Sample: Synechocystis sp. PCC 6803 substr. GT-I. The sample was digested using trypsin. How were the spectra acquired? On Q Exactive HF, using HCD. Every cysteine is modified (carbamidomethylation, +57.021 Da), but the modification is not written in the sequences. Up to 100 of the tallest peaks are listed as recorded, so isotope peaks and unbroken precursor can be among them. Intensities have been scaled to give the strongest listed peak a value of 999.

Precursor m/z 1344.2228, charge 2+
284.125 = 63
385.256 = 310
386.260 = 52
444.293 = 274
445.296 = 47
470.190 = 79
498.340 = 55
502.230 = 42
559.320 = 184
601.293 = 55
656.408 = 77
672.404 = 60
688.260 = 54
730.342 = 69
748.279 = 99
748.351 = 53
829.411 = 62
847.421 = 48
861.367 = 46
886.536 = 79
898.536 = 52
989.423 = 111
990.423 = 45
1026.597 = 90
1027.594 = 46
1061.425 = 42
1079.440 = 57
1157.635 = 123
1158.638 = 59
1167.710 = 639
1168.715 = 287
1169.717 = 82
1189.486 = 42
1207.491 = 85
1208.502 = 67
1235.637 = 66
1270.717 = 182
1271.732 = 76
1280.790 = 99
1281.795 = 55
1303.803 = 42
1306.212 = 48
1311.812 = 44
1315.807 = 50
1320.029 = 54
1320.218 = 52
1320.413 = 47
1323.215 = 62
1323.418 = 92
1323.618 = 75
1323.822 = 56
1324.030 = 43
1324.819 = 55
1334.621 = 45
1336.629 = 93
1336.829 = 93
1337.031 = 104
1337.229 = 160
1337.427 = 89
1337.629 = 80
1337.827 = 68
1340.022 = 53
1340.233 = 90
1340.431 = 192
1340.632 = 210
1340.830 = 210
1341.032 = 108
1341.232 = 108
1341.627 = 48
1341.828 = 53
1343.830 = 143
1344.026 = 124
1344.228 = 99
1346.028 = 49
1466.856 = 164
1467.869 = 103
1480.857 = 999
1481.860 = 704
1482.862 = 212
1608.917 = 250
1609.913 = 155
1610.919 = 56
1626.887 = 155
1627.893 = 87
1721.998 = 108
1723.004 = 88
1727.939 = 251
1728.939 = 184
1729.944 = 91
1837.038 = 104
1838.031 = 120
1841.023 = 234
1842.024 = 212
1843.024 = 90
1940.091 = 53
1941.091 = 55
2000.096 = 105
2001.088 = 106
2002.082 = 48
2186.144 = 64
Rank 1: EVSLGDFVLTCGEIPALTLIN(deam)GVIR [98%]
Error: +2.2 ppm
Protein match: tRNA (guanine-N(1)-)-methyltransferase (trmD, P72828)
Residues: 127-151
Marked peaks:
444.293  y(4)+
445.296  y(4)+ 13C
559.320  y(5)+
672.404  y(6)+
730.342  b(7)-H2O+
748.351  b(7)+
829.411  b(8)-H2O+
847.421  b(8)+
886.536  y(8)+
1167.710  y(11)+
1168.715  y(11)+ 13C
1169.717  y(11)+ 13C2
1280.790  y(12)+
1281.795  y(12)+ 13C
1344.228  parent++
1466.856  y(14)+
1467.869  y(14)+ 13C
1626.887  y(15)+
1627.893  y(15)+ 13C
1727.939  y(16)+
1728.939  y(16)+ 13C
1729.944  y(16)+ 13C2
1841.023  y(17)+
1842.024  y(17)+ 13C
1843.024  y(17)+ 13C2
1940.091  y(18)+
1941.091  y(18)+ 13C